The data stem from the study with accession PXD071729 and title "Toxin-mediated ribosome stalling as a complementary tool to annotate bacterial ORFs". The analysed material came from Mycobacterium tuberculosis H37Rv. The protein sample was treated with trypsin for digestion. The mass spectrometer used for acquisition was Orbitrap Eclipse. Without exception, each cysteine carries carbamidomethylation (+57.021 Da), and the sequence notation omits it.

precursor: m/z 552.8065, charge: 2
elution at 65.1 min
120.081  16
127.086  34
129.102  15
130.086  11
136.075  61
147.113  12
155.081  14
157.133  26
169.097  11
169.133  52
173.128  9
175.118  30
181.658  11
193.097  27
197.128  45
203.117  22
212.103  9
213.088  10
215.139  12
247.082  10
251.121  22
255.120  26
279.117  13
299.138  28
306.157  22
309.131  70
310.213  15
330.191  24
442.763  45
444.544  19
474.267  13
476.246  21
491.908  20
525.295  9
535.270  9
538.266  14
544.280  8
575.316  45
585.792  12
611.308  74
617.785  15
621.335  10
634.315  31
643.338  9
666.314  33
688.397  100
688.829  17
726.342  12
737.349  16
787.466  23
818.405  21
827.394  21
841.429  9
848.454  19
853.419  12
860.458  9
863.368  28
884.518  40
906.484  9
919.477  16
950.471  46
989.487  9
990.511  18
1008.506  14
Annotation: 175.118 is y1+, 476.246 is y4+, 575.316 is y5+, 688.397 is y6+, 787.466 is y7+, 884.518 is y8+, 442.763 is y8++, 193.097 is a2+, 310.213 is int PVI, 136.075 is immonium Y
Call: GYPVIVEATR (prob. 99%)
Chemical formula: C50H81N13O15 | Calculated monoisotopic mass: 1103.5975 Da | Bond coverage: 6 of 9 | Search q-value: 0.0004 | Residues the ladder does not order: G1-Y2, E7-T9